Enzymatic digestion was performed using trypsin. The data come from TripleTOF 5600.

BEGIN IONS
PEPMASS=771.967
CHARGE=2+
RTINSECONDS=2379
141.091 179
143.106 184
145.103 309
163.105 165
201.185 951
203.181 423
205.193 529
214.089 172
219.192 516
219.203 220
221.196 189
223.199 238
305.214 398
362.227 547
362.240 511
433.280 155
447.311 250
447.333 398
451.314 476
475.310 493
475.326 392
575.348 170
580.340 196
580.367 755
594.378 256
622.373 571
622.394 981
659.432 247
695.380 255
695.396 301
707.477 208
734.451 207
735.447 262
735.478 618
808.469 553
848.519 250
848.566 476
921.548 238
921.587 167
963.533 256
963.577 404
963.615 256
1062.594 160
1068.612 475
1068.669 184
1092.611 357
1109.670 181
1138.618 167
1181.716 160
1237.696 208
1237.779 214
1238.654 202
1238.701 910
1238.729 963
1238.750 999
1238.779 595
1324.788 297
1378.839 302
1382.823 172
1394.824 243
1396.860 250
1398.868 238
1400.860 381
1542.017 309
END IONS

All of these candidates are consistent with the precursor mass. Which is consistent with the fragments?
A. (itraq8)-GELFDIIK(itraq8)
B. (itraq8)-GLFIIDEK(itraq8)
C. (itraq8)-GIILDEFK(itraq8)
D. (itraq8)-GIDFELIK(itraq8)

The peptide is (itraq8)-GLFIIDEK(itraq8) (B). Count the b and y ions that match: 4 for A, 14 for B, 6 for C and 6 for D.

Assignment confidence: very strong, 99%
Peak annotations:
y(1): 451.314
y(2): 580.367
y(3): 695.380
y(4): 808.469
y(5): 921.548
y(6): 1068.612
y(7): 1181.716
b(1): 362.240
b(2): 475.326
b(3): 622.394
b(4): 735.478
b(5): 848.566
b(6): 963.577
b(7): 1092.611
a(4): 707.477
intact tag: 305.214